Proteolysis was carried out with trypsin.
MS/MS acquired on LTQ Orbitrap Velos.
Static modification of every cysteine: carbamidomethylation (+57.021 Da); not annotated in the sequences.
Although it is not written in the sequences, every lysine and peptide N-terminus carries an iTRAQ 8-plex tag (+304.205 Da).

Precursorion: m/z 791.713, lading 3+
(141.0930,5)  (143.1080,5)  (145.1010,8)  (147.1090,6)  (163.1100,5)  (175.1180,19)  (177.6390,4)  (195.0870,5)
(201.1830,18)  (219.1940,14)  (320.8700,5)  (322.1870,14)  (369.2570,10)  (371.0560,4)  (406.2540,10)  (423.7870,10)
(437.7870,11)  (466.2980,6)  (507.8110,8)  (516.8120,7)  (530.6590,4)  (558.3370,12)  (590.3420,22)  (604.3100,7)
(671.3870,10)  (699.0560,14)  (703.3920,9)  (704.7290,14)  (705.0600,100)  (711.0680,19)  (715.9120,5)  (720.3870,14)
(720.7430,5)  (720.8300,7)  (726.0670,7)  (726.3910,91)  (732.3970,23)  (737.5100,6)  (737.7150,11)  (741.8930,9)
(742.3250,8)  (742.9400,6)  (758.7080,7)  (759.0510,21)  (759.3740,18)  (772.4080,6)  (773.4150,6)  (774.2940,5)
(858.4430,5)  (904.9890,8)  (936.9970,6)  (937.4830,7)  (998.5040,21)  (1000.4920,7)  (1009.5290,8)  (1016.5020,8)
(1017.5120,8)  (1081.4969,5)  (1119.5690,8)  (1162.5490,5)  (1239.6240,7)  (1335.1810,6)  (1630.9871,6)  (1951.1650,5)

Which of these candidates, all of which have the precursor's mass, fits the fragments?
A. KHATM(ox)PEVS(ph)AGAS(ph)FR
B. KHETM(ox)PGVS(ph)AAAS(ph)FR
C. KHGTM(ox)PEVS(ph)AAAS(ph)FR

Answer: C (KHGTM(ox)PEVS(ph)AAAS(ph)FR).

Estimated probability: 98%
Annotation: 590.3420: b5 2+, 759.0510: p-H3PO4 3+, 175.1180: y1, 322.1870: y2, 437.7870: b2 2+, 369.2570: b1 2+, 703.3920: b7 2+, 507.8110: b4-H2O 2+, 604.3100: y6-H3PO4, 466.2980: b3 2+, 737.5100: b1